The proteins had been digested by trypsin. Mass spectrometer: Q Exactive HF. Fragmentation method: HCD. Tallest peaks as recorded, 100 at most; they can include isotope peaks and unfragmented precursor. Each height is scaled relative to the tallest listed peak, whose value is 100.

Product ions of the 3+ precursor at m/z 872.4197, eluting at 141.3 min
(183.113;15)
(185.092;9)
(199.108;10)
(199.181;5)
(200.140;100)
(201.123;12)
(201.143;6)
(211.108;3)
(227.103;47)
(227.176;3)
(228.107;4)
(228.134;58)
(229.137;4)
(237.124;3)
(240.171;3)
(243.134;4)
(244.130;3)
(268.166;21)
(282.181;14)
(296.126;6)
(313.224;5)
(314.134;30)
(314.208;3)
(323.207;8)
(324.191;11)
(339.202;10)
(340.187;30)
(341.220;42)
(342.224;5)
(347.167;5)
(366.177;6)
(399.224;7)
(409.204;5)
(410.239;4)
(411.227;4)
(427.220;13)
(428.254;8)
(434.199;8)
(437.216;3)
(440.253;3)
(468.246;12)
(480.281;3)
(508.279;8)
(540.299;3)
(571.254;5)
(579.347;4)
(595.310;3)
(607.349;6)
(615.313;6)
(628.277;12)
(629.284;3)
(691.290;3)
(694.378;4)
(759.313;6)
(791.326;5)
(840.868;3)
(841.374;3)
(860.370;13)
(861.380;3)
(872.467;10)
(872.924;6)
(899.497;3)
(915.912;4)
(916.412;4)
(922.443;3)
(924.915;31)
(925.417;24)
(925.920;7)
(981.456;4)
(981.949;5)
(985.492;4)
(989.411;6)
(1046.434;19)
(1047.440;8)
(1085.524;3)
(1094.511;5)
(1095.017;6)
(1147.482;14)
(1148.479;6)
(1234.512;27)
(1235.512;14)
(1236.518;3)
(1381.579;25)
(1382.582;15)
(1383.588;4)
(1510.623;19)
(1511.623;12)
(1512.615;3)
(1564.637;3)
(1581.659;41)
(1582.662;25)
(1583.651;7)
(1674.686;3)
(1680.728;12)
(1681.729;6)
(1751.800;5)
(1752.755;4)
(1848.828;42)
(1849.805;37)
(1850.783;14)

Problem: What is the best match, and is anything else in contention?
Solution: NLLSPELPAVAEFSTGETMGHSGDR
Probability: 0.99

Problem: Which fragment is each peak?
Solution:
int LS-H2O	183.113
int SP	185.092
int PE-CO	199.108
int LL-CO	199.181
a2	200.140
int LS	201.123
a2 13C	201.143
b2-NH3	211.108
int PE	227.103
int LL	227.176
int PE 13C	228.107
b2	228.134
b2 13C	229.137
int EL	243.134
int PAV	268.166
int LPA	282.181
int SPE-H2O	296.126
a3	313.224
int SPE	314.134
int LLS	314.208
b3-H2O	323.207
b3-NH3	324.191
int PAVA	339.202
int PEL	340.187
b3	341.220
b3 13C	342.224
y3	347.167
b4-H2O	410.239
b4-NH3	411.227
int LSPE	427.220
b4	428.254
y4	434.199
int PAVAE	468.246
b5-NH3	508.279
y5	571.254
int PELPAV	607.349
int PAVAEF	615.313
y6	628.277
y6 13C	629.284
y13²⁺	691.290
y7	759.313
y15²⁺	791.326
y16²⁺	840.868
y16²⁺ 13C	841.374
y8	860.370
y8 13C	861.380
y18-H2O²⁺	915.912
y18-H2O²⁺ 13C	916.412
y18²⁺	924.915
y18²⁺ 13C	925.417
y18²⁺ 13C2	925.920
y19²⁺	981.456
y19²⁺ 13C	981.949
y9	989.411
y10	1046.434
y10 13C	1047.440
y21²⁺	1094.511
y21²⁺ 13C	1095.017
y11	1147.482
y11 13C	1148.479
y12	1234.512
y12 13C	1235.512
y12 13C2	1236.518
y13	1381.579
y13 13C	1382.582
y13 13C2	1383.588
y14	1510.623
y14 13C	1511.623
y14 13C2	1512.615
y15-NH3	1564.637
y15	1581.659
y15 13C	1582.662
y16	1680.728
y16 13C	1681.729
y18	1848.828

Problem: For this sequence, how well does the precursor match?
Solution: Calculation gives m/z 872.4184, hence an error of +1.5 ppm.

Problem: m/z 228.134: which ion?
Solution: m/z 228.134 is labelled b2, which refers to the first 2 residues (NL), charge 1+.